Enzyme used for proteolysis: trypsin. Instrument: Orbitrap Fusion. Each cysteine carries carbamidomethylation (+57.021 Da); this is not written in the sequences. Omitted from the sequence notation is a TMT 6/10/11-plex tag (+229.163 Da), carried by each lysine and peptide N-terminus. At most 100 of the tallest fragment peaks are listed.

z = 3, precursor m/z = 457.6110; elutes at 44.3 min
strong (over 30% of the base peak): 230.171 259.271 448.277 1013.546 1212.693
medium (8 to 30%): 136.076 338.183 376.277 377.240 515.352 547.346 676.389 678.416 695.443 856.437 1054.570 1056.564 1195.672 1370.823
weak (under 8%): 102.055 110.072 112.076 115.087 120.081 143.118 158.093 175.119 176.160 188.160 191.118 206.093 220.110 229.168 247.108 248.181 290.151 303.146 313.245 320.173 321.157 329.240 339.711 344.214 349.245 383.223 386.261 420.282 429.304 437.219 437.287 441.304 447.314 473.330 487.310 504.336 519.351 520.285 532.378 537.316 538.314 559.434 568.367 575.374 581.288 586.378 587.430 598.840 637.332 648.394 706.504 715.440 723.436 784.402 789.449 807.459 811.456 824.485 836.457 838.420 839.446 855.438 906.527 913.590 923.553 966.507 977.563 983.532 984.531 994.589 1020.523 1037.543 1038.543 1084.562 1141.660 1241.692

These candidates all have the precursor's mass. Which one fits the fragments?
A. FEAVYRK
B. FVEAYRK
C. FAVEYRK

C, sequence FAVEYRK. A count of matched b and y ions gives 7 for A, 7 for B and 11 for C.

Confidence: 0.99
Labelled peaks: E immonium 102.055 | F immonium 120.081 | Y immonium 136.076 | tag ion 230.171 | y3-NH3++ 339.711 | a1+ 349.245 | y1+ 376.277 | b1+ 377.240 | a2+ 420.282 | b2+ 448.277 | y2-NH3+ 515.352 | a3+ 519.351 | y2+ 532.378 | b3+ 547.346 | a4+ 648.394 | b4+ 676.389 | y3-NH3+ 678.416 | y3+ 695.443 | y4-NH3+ 807.459 | a5+ 811.456 | y4+ 824.485 | b5+ 839.446 | y5-NH3+ 906.527 | y5+ 923.553 | y6-NH3+ 977.563 | y6+ 994.589 | precursor+ 1370.823